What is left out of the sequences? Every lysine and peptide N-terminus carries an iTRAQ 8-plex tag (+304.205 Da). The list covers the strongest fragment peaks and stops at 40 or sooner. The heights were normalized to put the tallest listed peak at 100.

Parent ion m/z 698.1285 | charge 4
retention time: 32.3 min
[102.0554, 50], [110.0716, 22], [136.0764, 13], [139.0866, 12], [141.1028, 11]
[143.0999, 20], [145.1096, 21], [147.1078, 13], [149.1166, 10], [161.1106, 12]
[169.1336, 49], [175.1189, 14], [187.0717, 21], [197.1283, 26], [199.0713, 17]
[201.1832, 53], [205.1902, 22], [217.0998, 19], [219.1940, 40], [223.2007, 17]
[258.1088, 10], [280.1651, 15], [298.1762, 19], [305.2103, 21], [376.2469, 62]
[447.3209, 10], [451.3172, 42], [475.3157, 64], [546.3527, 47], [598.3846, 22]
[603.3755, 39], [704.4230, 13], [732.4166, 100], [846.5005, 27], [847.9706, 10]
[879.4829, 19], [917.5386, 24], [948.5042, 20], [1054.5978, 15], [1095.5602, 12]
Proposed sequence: AVAGEFSEPVTLETHAFTFK - very high, 99%
Mods: only the fixed ones | Calculated monoisotopic mass: 2788.4897 Da | Backbone bonds with an ion: 12 of 19 | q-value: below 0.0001 | Neutral mass: 2788.485 Da | Order not fixed by the main ion series: S7-E8, P9-T14, F17-T18
Ion assignments: {"451.3172": "y1", "598.3846": "y2", "846.5005": "y4", "917.5386": "y5", "1054.5978": "y6", "847.9706": "y12^2+", "376.2469": "b1", "475.3157": "b2", "546.3527": "b3", "603.3755": "b4", "732.4166": "b5", "879.4829": "b6", "1095.5602": "b8", "948.5042": "b7-18", "447.3209": "a2", "704.4230": "a5", "169.1336": "PV-28 internal", "187.0717": "GE internal", "197.1283": "PV internal", "258.1088": "AGE internal", "280.1651": "PVT-18 internal", "298.1762": "PVT internal", "102.0554": "immonium E", "110.0716": "immonium H", "305.2103": "cleaved tag"}

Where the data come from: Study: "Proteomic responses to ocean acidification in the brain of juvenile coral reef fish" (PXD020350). Sample source (organism): Acanthochromis polyacanthus. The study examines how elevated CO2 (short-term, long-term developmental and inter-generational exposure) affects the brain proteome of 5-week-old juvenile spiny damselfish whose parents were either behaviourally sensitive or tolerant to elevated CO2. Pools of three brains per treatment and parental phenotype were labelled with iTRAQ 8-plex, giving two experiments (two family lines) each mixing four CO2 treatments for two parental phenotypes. The sample: material: whole brain; time: juvenile, 5 weeks old; extract: protein, tryptic peptides, SCX fractionated; mixed channels: control and elevated CO2 (short-term, long-term, inter-generational) for sensitive and tolerant parental phenotypes. Proteins were cut into peptides with trypsin. Note that the instrument was Q Exactive HF.